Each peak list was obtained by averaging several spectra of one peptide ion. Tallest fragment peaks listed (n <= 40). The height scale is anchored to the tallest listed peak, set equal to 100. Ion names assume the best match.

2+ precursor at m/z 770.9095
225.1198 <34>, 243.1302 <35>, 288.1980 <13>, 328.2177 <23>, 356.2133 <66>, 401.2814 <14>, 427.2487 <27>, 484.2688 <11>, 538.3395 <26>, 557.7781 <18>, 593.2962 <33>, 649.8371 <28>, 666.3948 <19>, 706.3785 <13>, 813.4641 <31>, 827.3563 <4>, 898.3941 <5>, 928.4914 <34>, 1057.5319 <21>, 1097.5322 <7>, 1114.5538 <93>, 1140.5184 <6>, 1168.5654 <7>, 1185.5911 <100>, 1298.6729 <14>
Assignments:
y10: 1185.5911
y9: 1114.5538
b3: 356.2133
b2: 243.1302
y7: 928.4914
b2-H2O: 225.1198
y10(2+): 593.2962
y6: 813.4641
y11(2+): 649.8371
b4: 427.2487
y4: 538.3395
a3: 328.2177
y8: 1057.5319
y5: 666.3948
y9(2+): 557.7781
y3: 401.2814
y11: 1298.6729
y2: 288.1980
y12(2+): 706.3785
b5: 484.2688
y9-NH3: 1097.5322
y10-NH3: 1168.5654
b10: 1140.5184
Call: (ac)-SLIAGEDFQHILR
Probability correct: 0.99
Modifications: acetylation on the N-terminus
Elemental formula: C69H109N19O21
Monoisotopic mass: 1539.8045 Da
Intensity explained: 99%
Bond coverage: 11 of 12
Residues the ladder does not order: L12-R13

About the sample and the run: The sample derives from Zea mays. The peptide ions were fragmented by CID.